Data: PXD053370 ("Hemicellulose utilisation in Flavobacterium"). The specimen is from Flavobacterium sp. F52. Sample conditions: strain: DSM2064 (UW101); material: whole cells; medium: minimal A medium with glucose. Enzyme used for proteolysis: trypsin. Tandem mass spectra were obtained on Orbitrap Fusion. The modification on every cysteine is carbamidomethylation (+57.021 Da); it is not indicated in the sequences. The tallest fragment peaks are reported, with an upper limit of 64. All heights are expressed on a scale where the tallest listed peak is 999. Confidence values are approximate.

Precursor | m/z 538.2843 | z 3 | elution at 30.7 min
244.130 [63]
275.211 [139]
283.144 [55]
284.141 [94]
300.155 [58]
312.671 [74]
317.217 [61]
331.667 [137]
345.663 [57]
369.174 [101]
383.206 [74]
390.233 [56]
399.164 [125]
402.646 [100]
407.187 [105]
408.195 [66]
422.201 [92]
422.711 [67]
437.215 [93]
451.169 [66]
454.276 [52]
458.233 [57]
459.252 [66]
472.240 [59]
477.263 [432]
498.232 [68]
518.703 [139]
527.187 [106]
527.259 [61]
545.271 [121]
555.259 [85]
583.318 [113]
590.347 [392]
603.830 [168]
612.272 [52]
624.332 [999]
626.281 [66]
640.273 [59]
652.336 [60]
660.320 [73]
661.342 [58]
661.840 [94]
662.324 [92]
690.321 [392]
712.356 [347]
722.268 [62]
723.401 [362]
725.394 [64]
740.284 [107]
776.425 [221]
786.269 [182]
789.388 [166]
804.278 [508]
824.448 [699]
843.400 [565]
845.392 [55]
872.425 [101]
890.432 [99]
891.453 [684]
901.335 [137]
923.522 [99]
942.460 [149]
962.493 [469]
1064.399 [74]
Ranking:
1. YKDPWVTVFSDKK 99%
Mods: none; Molecular formula: C77H113N17O21; Error: +0.9 ppm; Intensity explained: 46%; Bond coverage: 10 of 12; Order not fixed by the main ion series: P4-W5
Marked peaks: internal KD = 244.130, y2 = 275.211, internal PW = 284.141, y5++ = 312.671, b5++ = 345.663, internal PWV = 383.206, y3 = 390.233, internal DPW = 399.164, b3 = 407.187, b7-NH3++ = 437.215, y4-H2O = 459.252, y4 = 477.263, internal DPWV = 498.232, internal KDPW = 527.259, y10++ = 603.830, y5 = 624.332, y11-H2O++ = 652.336, y11++ = 661.342, y11++ 13C = 661.840, a5 = 662.324, b5 = 690.321, y6 = 723.401, y12++ = 725.394, b6 = 789.388, y7 = 824.448, b7-H2O = 872.425, b7 = 890.432, y8 = 923.522
Probable co-eluting peptide: SM(ox)THTDDPYFVMEEHLGK/4 at m/z 538.99, with y3 = 317.217, y4 = 454.276, y5 = 583.318, y6 = 712.356, b7 = 804.278, y7 = 843.400, b8 = 901.335, b9 = 1064.399